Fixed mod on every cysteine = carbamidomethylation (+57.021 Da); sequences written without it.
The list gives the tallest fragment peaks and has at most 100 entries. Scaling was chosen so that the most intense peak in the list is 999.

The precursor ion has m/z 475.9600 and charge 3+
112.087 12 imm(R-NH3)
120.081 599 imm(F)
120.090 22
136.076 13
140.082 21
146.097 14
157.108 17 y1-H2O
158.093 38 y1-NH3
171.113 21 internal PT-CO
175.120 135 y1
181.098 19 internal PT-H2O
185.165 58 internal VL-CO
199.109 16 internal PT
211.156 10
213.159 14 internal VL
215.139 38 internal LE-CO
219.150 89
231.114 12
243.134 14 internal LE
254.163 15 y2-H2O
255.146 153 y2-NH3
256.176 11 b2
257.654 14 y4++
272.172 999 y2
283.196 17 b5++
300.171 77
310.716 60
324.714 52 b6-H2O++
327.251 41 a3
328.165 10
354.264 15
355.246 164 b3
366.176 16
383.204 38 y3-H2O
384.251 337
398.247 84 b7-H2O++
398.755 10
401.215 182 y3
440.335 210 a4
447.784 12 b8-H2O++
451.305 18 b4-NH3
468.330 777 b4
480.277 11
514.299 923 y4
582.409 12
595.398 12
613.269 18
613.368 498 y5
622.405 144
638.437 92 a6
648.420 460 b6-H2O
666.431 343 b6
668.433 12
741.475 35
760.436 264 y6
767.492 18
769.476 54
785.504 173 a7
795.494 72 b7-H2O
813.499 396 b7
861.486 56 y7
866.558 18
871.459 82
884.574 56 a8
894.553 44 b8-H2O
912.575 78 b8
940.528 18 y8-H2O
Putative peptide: RVVLPTFVLEPR
Reliability: confident
Formula: C67H112N18O16
Mass error: +5.5 ppm
Matched intensity: 87%
Protein: Oxysterol-binding protein-related protein 5 (OSBPL5, Q9H0X9)
Residues: 386-397
Observed mass: 1424.858 Da
Order not shown by the fragments: R1-V2

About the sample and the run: Organism: Homo sapiens. How were the ions fragmented? By HCD.